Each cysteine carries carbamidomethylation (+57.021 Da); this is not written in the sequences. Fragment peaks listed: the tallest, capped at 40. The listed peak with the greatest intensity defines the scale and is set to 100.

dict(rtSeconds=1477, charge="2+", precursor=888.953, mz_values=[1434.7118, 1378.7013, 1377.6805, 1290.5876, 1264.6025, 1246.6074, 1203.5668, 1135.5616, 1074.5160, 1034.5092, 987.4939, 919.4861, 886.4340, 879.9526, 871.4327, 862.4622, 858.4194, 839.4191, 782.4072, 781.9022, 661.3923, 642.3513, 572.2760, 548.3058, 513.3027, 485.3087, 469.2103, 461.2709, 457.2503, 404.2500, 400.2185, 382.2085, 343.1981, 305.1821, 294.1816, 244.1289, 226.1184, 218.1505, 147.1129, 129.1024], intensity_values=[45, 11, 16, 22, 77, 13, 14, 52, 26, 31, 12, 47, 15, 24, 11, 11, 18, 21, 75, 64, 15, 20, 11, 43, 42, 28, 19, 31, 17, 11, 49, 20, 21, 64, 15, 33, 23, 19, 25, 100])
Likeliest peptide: VDKGIETDGSNLSGVSAK
Confidence: very strong
Elemental formula: C73H125N21O30 | Monoisotopic mass: 1775.8901 Da | Bonds covered: 16 of 17 | Neutral mass: 1775.891 Da | Order not fixed by the main ion series: S10-N11
Marked peaks: y1-H2O at 129.1024; y1 at 147.1129; y2 at 218.1505; int DK at 244.1289; y3 at 305.1821; b3 at 343.1981; b4-H2O at 382.2085; b4 at 400.2185; y4 at 404.2500; y5 at 461.2709; a5 at 485.3087; b5 at 513.3027; y6 at 548.3058; b6 at 642.3513; y7 at 661.3923; y16++ at 781.9022; y16++ isotope at 782.4072; y17++ at 839.4191; b8 at 858.4194; y9 at 862.4622; precursor-H2O++ at 879.9526; y10 at 919.4861; y11 at 1034.5092; y12 at 1135.5616; y13 at 1264.6025; y14 at 1377.6805; y15 at 1434.7118

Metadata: Experimental condition: run type: standard. The method of fragmentation was HCD. Origin: chemical peptide synthesis.